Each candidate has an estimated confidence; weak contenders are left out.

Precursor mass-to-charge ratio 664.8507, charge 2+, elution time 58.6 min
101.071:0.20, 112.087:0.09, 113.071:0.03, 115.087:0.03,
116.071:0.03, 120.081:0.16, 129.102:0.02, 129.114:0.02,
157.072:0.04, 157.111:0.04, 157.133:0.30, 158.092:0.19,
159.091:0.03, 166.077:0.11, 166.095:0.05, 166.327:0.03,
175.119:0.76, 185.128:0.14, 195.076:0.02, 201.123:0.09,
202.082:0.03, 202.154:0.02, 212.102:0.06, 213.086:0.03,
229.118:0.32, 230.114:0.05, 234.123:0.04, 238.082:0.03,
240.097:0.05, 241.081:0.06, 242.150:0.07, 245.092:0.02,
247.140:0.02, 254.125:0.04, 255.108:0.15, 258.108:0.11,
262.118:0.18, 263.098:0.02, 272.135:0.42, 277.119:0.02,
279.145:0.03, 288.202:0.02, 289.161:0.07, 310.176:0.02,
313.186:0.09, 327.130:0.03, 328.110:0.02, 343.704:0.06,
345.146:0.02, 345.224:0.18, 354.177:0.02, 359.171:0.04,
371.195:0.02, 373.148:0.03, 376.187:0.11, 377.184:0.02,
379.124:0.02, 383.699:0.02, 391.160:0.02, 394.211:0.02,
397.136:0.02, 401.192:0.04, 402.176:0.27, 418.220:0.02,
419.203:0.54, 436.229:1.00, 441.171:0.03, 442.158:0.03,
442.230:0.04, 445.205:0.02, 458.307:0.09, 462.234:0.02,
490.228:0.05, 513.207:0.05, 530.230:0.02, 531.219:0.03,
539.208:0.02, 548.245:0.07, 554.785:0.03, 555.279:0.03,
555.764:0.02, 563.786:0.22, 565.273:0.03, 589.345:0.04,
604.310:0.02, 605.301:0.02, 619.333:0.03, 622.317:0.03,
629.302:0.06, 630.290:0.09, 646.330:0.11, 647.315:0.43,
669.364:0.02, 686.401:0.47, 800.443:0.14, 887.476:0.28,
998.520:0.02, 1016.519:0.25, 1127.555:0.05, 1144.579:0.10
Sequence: ALQESNPMLGLR 0.99
Mods: none; Precursor error: -3.7 ppm; Cleavages seen: 10 of 11; Source protein: Pyruvate, phosphate dikinase (ppdK, D8DWY7); Location: 688-699; Organism: Segatella baroniae; Residues the ladder does not order: A1-L2
Fragment assignments: 101.071 (imm. Q) | 112.087 (imm. R-NH3) | 129.114 (imm. R) | 157.133 (a2) | 158.092 (y1-NH3) | 175.119 (y1) | 185.128 (b2) | 288.202 (y2) | 313.186 (b3) | 343.704 (y6^2+) | 345.224 (y3) | 371.195 (int. LQE) | 442.230 (b4) | 458.307 (y4) | 563.786 (y10-H2O^2+) | 589.345 (y5) | 686.401 (y6) | 800.443 (y7) | 887.476 (y8) | 1016.519 (y9) | 1127.555 (y10-NH3) | 1144.579 (y10)

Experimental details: Source organism: Segatella baroniae B14. The sample: strain: B14; material: cells; medium: M2-B. The proteins were cleaved with trypsin. Precursors were fragmented using HCD; instrument: Q Exactive HF.